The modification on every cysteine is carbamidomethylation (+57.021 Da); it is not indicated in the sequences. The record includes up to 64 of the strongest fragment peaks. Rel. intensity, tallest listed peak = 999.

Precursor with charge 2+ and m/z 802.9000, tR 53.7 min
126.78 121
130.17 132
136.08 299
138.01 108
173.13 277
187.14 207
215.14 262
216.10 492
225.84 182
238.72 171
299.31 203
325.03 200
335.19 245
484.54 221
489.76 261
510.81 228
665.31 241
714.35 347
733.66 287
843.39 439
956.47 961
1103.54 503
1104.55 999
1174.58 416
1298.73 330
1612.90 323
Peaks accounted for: 335.19 is y3 +TSK, 714.35 is y6 +TMF, 843.39 is y7 +E, 956.47 is y8 +I, 1103.54 is y9 +F, 1174.58 is y10 +A, 215.14 is b2 +LT, 187.14 is a2
Suggested sequence: LTSQ[+0.9840]AFIETMFTSK, 0.60 or LTSQAFIETMFTSK selected as M+1, 0.40
Deamidation and a 13C precursor both add about 1 Da.
Source protein: Xaa-Pro aminopeptidase 3 (XPNPEP3, Q9NQH7); Location: 261-274; Protein's organism: Homo sapiens; Precursor neutral mass: 1603.785 Da

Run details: Species of origin: Homo sapiens. Proteins were digested with trypsin. Method used for fragmentation: HCD.